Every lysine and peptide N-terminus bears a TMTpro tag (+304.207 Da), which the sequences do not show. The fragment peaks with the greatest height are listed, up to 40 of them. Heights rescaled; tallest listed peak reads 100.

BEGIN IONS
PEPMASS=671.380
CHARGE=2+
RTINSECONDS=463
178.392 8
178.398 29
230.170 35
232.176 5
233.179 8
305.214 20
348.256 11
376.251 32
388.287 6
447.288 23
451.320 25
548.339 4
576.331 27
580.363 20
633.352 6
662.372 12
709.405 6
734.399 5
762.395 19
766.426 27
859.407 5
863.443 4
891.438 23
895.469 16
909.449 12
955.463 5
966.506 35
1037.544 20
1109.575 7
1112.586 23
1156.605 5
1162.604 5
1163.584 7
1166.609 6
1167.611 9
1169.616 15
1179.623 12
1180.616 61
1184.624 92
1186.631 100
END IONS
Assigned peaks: y1+ = 451.320, y2+ = 580.363, y3+ = 709.405, y4+ = 766.426, y5+ = 895.469, y6+ = 966.506, b1+ = 376.251, b2+ = 447.288, b3+ = 576.331, b4+ = 633.352, b5+ = 762.395, b6+ = 891.438, a1+ = 348.256, a3+ = 548.339, a5+ = 734.399, a6+ = 863.443, precursor-H2O++ = 662.372, intact tag = 305.214
Ranking:
1. AAEGEEK (prob. 99%)
Molecular formula: C45[13C]14H98N10[15N]4O20
Bond coverage: 6 of 6
Source protein: Cytochrome b-c1 complex subunit 6, mitochondrial (QCR6, P00127)
Residues: 37-43
Residues the ladder does not order: none

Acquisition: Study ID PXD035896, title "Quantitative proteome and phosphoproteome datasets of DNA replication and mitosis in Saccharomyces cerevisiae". The sample is from Saccharomyces cerevisiae. The study profiles proteome and phosphoproteome changes during S-phase progression and mitotic arrest in budding yeast. Triplicate cultures were synchronized in G1 with alpha factor and released into fresh medium (harvested at 30 and 40 min, early and late S-phase) or into nocodazole (harvested at 90 min, mitotic arrest). Samples were multiplexed with TMT isobaric tags. Sample conditions: strain: W303; material: cells; genotype: wild type; medium: YEPD (yeast extract, peptone, glucose); method: TMT isobaric labelling. Proteolytic enzyme: trypsin. Acquired with HCD fragmentation.